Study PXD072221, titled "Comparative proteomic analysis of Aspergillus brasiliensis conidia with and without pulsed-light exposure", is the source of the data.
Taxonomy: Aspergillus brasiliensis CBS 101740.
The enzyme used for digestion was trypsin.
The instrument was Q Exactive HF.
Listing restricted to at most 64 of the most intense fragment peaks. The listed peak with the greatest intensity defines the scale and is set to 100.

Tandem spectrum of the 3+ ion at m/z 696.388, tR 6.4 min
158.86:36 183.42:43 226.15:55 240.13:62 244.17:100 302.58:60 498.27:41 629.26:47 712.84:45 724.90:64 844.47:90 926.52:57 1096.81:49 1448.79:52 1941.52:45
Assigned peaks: 244.17 [y2 +PK] | 926.52 [y8] | 1448.79 [y13] | 724.90 [y13++] | 844.47 [y16++ +PAA] | 226.15 [y2-H2O] | 240.13 [b2-H2O]
Best hit: KEAAPAAPAEPKPAEEKKPK [about even, 60%]
Precursor neutral mass: 2086.142 Da